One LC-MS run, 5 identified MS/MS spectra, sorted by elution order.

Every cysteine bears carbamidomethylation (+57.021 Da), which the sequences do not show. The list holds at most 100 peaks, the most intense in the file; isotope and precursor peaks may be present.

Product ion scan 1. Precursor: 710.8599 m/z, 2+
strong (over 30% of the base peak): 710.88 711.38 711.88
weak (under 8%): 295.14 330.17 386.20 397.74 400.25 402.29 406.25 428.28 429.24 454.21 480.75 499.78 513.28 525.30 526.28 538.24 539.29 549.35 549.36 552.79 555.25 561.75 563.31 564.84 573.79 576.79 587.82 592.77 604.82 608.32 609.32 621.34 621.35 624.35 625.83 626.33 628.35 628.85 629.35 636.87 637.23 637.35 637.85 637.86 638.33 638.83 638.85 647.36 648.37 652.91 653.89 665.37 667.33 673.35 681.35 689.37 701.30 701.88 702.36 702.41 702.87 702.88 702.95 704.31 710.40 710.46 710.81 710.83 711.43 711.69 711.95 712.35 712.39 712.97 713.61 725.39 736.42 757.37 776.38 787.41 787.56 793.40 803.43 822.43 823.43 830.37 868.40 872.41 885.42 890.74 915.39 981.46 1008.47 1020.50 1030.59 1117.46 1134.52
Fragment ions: y4 (549.35), b9 (872.41), b7 (628.35), b5 (428.28), b8 (757.37), precursor-H2O 2+ (701.88), y6 (793.40), a5 (400.25)
Sequence: VAVTGAEEDRARF, almost certain
Theoretical neutral mass: 1419.7106 Da | Error: -3.8 ppm | Matched intensity: 2% | Bond coverage: 4 of 12 | From protein: NSFL1 cofactor p47 (NSFL1C, Q9UNZ2) | Residues whose order the peaks leave open: V1-G5, A6-E7, R10-F13

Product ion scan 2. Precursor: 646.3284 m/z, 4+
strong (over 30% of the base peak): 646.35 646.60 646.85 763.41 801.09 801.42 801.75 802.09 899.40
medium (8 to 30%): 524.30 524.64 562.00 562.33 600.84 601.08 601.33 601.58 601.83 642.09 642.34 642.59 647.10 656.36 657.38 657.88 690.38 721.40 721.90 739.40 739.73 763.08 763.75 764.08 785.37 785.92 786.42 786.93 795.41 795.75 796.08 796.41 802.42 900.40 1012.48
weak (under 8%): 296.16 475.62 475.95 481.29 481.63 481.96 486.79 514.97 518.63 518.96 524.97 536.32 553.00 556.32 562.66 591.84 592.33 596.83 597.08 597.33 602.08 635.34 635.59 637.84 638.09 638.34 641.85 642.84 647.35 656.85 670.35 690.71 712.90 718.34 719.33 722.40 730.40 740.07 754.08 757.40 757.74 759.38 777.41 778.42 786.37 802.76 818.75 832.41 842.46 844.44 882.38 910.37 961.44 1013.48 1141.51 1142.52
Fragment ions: b20 3+ (801.42), y7 (899.40), b19 3+ (763.41), b5 (601.33), b13 2+ (785.92), precursor-H2O 4+ (642.09), y7 iso1 (900.40), b11 2+ (657.38), b10 2+ (600.84), b18 3+ (739.73), y6 (785.37), b12 2+ (721.40), y8 (1012.48), y2 (296.16), y9 (1141.51), y8 iso1 (1013.48), y5 (670.35), y10 2+ (635.34), b14 2+ (842.46), b7 (844.44), y9 iso1 (1142.52)
Sequence: KNTRTNEKVELQELNDRFANY, almost certain
Theoretical neutral mass: 2581.2885 Da | Error: -1.5 ppm | Matched intensity: 28% | Bond coverage: 12 of 20 | From protein: Vimentin (VIM, P08670) | Residues whose order the peaks leave open: K1-T5, N6-E7, K8-E10, R17-F18

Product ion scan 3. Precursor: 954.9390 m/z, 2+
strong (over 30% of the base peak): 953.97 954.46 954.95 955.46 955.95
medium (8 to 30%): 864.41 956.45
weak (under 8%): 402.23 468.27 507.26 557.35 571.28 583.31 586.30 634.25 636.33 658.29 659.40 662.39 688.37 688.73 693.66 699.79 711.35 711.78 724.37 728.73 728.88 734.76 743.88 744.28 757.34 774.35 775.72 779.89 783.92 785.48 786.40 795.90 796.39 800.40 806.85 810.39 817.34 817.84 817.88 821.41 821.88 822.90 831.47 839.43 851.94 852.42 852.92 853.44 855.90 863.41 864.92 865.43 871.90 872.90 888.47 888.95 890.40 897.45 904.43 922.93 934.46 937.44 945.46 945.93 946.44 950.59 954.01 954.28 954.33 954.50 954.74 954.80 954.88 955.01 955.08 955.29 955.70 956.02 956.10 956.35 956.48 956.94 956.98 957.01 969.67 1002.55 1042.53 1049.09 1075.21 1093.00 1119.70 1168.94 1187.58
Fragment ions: precursor-H2O 2+ (945.93), b5 (557.35), y4 (571.28), b8 (888.47), y7 (934.46)
Sequence: VKESLTETSFESM[Oxidation]IEY, highly likely
Theoretical neutral mass: 1907.8710 Da | Error: -4.0 ppm | Matched intensity: 3% | Bond coverage: 4 of 15 | From protein: Reticulon-4 (RTN4, Q9NQC3) | Residues whose order the peaks leave open: V1-L5, T6-T8, F10-S12, M13-Y16

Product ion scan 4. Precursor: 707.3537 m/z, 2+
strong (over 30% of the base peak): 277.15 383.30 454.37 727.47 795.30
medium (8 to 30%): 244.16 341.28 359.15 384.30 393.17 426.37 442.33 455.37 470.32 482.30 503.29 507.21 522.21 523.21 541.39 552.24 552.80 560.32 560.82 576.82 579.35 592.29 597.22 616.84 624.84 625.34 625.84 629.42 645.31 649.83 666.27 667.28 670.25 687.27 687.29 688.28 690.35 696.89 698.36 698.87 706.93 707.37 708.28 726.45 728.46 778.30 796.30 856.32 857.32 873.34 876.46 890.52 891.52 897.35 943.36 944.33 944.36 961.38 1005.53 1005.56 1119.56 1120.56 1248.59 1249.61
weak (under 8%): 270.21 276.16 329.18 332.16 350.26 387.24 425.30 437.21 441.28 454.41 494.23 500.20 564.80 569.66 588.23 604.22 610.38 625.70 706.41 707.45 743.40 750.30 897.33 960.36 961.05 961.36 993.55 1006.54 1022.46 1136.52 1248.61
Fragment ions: b4 (454.37), b6 (727.47), y2-H2O (277.15), b8 (1005.53), b5 (541.39), y5 (687.27), b7 (890.52), y6 (873.34), b9 (1119.56), y4-NH3 (507.21), y7-NH3 (943.36), b3 (341.28), y5-NH3 (670.25), a4 (426.37), precursor-H2O 2+ (698.36), b6 iso1 (728.46), b10 (1248.59), b7 iso1 (891.52), y6-NH3 (856.32), y7-NH3 iso1 (944.33), b9 iso1 (1120.56), y7 (960.36)
Sequence: VKLISWYDNEF, almost certain
Theoretical neutral mass: 1412.6976 Da | Error: -3.4 ppm | Matched intensity: 35% | Bond coverage: 8 of 10 | From protein: Glyceraldehyde-3-phosphate dehydrogenase (GAPDH, P04406) | Residues whose order the peaks leave open: V1-L3

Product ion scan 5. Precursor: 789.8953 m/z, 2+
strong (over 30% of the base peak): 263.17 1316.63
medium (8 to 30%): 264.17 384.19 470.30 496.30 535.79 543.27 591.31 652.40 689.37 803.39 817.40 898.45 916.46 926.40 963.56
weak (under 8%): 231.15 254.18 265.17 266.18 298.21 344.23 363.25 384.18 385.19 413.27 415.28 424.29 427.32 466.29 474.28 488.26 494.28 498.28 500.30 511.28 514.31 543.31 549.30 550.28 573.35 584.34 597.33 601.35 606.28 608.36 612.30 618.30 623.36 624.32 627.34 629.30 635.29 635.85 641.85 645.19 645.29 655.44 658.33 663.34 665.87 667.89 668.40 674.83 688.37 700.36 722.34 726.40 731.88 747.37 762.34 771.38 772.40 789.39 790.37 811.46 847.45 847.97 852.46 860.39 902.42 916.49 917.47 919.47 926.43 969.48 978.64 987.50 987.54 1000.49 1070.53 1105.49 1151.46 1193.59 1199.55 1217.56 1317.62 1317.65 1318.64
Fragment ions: y2 (263.17), b13 (1316.63), b9 (916.46), b8 (817.40), b5-H2O (496.30), b9-H2O (898.45), b5 (514.31), b12 (1217.56), b10 (987.54), b11-H2O (1070.53), b12-H2O (1199.55), y6-H2O (645.29), b7 (688.37), y6 (663.34), b13 iso1 (1317.62), a6 (573.35), b6 (601.35), y7 (762.34), y3-H2O (344.23), b4 (413.27), b10-H2O (969.48)
Sequence: LGELTSSEVATEVPF, almost certain
Theoretical neutral mass: 1577.7825 Da | Error: -4.1 ppm | Matched intensity: 40% | Bond coverage: 9 of 14 | From protein: S-arrestin (SAG, P10523) | Residues whose order the peaks leave open: L1-L4, T11-E12, P14-F15

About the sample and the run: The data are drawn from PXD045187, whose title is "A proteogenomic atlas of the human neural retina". organism=Homo sapiens. Proteogenomic atlas of the healthy human neural retina, combining long-read RNA sequencing, whole-genome sequencing and shotgun proteomics to find novel transcript and protein isoforms. Neural retina from three donors without visual impairment was digested with several proteases to maximise coverage and searched against a custom database of predicted novel open reading frames. Digestion enzyme: chymotrypsin. Instrument for these spectra: timsTOF Pro 2. Fragments were measured at unit resolution, so match them within 0.5 m/z.